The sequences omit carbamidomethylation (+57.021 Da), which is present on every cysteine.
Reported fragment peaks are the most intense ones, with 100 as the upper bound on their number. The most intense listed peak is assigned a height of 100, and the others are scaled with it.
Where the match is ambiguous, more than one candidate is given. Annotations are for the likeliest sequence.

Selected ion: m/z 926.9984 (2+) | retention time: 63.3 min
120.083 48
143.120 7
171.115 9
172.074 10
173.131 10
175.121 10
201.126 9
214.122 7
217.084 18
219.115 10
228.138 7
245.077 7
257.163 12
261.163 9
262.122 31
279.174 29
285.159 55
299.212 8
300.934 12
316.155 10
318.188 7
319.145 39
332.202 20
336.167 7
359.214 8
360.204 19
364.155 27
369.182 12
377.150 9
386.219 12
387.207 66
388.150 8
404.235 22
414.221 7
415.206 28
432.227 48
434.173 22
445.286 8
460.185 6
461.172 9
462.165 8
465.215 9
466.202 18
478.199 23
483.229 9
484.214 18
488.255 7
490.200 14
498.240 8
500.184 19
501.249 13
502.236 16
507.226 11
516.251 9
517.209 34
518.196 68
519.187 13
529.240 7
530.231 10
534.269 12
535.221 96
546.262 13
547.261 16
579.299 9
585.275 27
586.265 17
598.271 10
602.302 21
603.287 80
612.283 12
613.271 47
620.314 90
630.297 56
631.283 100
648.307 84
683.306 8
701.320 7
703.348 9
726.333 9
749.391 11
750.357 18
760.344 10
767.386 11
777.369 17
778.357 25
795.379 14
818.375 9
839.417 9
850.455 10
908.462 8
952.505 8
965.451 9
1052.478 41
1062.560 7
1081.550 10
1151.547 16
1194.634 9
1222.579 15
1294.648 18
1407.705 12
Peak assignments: 120.08 = immonium F | 214.12 = b3 | 257.16 = y2-18 | 598.27 = y4 | 726.33 = y5 | 839.42 = y6 | 952.51 = y7 | 1081.55 = y8 | 1194.63 = y9
Interpretation: VGGLFNALEIIQYCQK
Confidence: fairly high, 90%
Alternatives: nothing close
Modifications: only the fixed ones
Chemical formula: C84H133N21O24S
Monoisotopic mass: 1851.9553 Da
Explained intensity: 6%
Backbone bonds with an ion: 7 of 15
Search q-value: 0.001
Protein: o-succinylbenzoate synthase (menC, A0A291BYF5)
Protein positions: 267-282
Measured neutral mass: 1851.982 Da
Probably co-isolated: SLDEGQAVSFDVEDGQR, 2+, precursor 926.43. Ions: 175.12 = y1 | 201.13 = b2 | 316.16 = b3 | 360.20 = y3 | 701.32 = b7 | 703.35 = y6 | 818.38 = y7 | 965.45 = y8 | 1052.48 = y9 | 1151.55 = y10 | 1222.58 = y11

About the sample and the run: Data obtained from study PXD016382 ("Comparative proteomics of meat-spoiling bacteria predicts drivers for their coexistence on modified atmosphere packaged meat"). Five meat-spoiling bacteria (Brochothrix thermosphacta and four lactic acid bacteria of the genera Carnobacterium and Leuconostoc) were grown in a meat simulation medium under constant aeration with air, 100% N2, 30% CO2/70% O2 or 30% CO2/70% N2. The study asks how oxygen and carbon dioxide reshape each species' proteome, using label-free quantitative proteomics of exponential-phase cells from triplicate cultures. Recorded for this sample: material: bacterial cells; medium: meat simulation medium; time: exponential growth phase. Proteins were subjected to digestion with trypsin. Peptides were fragmented with HCD and the spectra were recorded on Q Exactive HF-X.